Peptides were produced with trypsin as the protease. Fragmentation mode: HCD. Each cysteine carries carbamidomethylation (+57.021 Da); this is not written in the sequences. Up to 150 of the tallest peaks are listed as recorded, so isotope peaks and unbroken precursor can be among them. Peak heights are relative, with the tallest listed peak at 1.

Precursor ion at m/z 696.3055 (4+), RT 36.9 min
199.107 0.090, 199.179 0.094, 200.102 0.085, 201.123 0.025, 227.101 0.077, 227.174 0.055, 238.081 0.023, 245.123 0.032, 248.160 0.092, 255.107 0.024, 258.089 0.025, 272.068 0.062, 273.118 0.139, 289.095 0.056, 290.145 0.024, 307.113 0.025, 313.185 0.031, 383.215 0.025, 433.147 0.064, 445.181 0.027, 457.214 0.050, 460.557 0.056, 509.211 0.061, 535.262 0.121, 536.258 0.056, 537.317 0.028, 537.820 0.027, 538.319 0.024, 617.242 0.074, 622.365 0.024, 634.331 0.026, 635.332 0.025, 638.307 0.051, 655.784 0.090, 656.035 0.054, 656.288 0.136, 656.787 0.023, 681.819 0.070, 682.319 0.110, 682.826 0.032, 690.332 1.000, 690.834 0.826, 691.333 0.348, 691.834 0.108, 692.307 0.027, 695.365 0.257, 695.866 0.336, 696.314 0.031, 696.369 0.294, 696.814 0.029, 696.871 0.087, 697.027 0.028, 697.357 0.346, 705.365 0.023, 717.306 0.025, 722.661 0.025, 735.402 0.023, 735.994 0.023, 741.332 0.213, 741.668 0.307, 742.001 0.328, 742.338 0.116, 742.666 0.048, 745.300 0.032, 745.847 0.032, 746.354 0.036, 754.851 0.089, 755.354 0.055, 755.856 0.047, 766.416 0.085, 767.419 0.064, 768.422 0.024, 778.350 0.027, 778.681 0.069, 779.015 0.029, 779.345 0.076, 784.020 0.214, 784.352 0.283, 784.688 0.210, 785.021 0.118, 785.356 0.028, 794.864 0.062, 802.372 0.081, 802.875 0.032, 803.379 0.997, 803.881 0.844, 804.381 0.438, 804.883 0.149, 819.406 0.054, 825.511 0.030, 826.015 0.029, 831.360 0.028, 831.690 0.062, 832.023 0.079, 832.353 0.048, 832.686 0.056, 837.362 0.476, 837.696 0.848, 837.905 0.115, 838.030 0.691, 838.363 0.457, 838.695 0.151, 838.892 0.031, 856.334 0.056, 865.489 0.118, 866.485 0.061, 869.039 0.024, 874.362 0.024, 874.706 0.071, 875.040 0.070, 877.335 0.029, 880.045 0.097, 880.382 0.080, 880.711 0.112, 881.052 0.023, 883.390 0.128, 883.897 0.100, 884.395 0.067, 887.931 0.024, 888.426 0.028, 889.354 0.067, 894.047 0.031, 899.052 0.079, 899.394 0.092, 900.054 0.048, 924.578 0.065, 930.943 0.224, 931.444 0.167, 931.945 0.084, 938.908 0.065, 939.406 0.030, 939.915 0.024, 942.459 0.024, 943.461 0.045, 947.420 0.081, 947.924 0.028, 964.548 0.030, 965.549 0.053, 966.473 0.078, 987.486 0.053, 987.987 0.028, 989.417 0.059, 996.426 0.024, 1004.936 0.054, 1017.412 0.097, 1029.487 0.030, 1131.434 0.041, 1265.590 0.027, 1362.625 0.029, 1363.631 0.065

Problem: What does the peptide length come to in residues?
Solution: Number of residues: 23.

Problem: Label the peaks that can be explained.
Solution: y4 535.262, y5 +V 634.331, y6 +A 705.365, y7 +N 819.406, y8 +F 966.473, y11 2+ +PCR 690.332, y11 3+ 460.557, y12 2+ +E 754.851, y13 2+ +P 803.379, y14 2+ +C 883.390, y15 2+ +Q 947.420, y16 2+ +D 1004.936, y18 3+ +GR 741.332, y19 3+ +Q 784.020, y20 3+ +C 837.362, y21 3+ +Q 880.045, y22 3+ +G 899.052, b3 +SGQ 273.118, b4 +C 433.147, b8 889.354, b8 2+ 445.181, b9 +Q 1017.412, b9 2+ 509.211, y7-NH3 802.372, y10-NH3 1265.590, y11-NH3 1362.625, y11-NH3 2+ 681.819, y12-H2O 2+ 745.847, y13-NH3 2+ 794.864, y15-NH3 2+ 938.908, y16-NH3 2+ 996.426, b3-H2O 255.107, a3 245.123, a9 989.417, int(PE-CO) 199.107, int(LS) 201.123, int(PE) 227.101, int(CP) 258.089, int(QC) 289.095, int(QGRD) 457.214, y11-NH3 2+ isotope 682.319, y11-NH3 2+ 2nd isotope 682.826, y11 2+ isotope 690.834, y11 2+ 2nd isotope 691.333, y11 2+ 3rd isotope 691.834, y18 3+ isotope 741.668, y18 3+ 2nd isotope 742.001, y18 3+ 3rd isotope 742.338, y12-H2O 2+ isotope 746.354, y12 2+ isotope 755.354, y12 2+ 2nd isotope 755.856, y19 3+ isotope 784.352, y19 3+ 2nd isotope 784.688, y19 3+ 3rd isotope 785.021, y13 2+ isotope 803.881, y13 2+ 2nd isotope 804.381, y13 2+ 3rd isotope 804.883, y20 3+ isotope 837.696, y20 3+ 2nd isotope 838.030, y20 3+ 3rd isotope 838.363, y21 3+ isotope 880.382, y21 3+ 2nd isotope 880.711, y21 3+ 3rd isotope 881.052, y14 2+ isotope 883.897, y14 2+ 2nd isotope 884.395, y22 3+ isotope 899.394, y15-NH3 2+ isotope 939.406, y15-NH3 2+ 2nd isotope 939.915, y15 2+ isotope 947.924

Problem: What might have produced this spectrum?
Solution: SGQCQGRDQCPEPCRFNAVCLSR - 99%